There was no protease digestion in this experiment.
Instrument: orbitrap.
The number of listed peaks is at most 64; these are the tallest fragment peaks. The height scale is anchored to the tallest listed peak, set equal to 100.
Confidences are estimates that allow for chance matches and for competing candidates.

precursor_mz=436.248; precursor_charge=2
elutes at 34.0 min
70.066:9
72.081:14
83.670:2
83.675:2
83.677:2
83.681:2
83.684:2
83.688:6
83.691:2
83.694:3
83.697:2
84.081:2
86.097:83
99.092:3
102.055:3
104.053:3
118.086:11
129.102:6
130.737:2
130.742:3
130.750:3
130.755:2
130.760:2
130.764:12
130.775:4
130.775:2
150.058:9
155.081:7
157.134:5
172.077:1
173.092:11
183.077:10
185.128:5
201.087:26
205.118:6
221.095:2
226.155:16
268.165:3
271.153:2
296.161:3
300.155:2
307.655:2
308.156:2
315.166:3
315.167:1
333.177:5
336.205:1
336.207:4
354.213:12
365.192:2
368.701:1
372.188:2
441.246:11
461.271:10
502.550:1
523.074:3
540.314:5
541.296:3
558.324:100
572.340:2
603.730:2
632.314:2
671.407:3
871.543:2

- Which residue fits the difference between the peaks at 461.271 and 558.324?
  The gap equals 97.053 and corresponds to proline (P), which has a residue mass of 97.053.

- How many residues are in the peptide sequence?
  A total of 8 residues.

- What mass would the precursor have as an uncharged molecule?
  Using (m/z − 1.00728) × 2, the mass is 870.481 Da.

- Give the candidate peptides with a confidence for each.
  EALPKQSV
Reliability: very strong, 99%
Runners-up: none found

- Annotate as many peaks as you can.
  118.086 y1
205.118 y2
333.177 y3
461.271 y4
558.324 y5
671.407 y6
336.207 y6(2+)
201.087 b2
315.166 y3-H2O
540.314 y5-H2O
541.296 y5-NH3
271.153 y5-NH3(2+)
183.077 b2-H2O
296.161 b3-H2O
368.701 b7-H2O(2+)
102.055 a1
173.092 a2
157.134 int AL-CO
185.128 int AL
226.155 int PK
354.213 int PKQ
441.246 int PKQS
70.066 imm P
72.081 imm V
84.081 imm K-NH3
86.097 imm L/I

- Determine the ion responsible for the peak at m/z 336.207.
  You are looking at y6(2+) at m/z 336.207, which corresponds to the last 6 residues (LPKQSV), charge 2+.

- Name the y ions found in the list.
  y1, y2, y3, y4, y5 and y6.